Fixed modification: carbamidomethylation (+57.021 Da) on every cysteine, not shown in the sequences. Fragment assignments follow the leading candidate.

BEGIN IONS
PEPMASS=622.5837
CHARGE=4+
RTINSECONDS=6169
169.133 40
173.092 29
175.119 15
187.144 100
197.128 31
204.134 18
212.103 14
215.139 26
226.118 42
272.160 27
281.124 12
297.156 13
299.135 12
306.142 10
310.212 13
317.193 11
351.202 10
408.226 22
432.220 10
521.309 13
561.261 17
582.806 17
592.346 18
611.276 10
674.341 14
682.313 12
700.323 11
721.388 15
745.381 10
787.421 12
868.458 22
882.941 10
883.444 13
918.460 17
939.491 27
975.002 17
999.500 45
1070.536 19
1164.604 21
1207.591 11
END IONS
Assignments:
175.119: y1 +R
674.341: y6
787.421: y7 +L
999.500: y9 +PD
1070.536: y10 +A
1207.591: y11 +H
882.941: y17(2+)
918.460: y18(2+) +A
975.002: y19(2+) +L
215.139: b2 +TI
272.160: b3 +G
197.128: b2-H2O
521.309: b6-H2O
187.144: a2
226.118: GAP internal
306.142: FAS internal
310.212: PVL internal
883.444: y17(2+)+i
Call: TIGAPVLATASVAQHAPDLFASHGR
Match confidence: 0.90
Modifications: none | Monoisotopic mass: 2486.3030 Da | Intensity explained: 54% | Cleavages seen: 11 of 24 | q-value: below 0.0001 | Protein match: Adenylate/guanylate cyclase (SPO0751, Q5LVF1) | Precursor neutral mass: 2486.306 Da | Order not fixed by the main ion series: T1-I2, A4-V6, T9-Q14, P17-D18, F20-G24
Probable co-eluting peptide: TAASPNSAPQAFEALGFGK/3 at m/z 621.98, with b2 173.092, y2 204.134, y3 351.202, y4 408.226, y6 592.346, b8 700.323, y7 721.388, y8 868.458, y9 939.491, y11 1164.604

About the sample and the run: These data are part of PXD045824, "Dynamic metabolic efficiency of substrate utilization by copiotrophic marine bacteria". The study's record names Alteromonas macleodii and Ruegeria pomeroyi DSS-3. Experimental condition: strain: DSS-3; material: cells; medium: glucose + acetate. Protein cleavage by trypsin. Instrument = Orbitrap Fusion.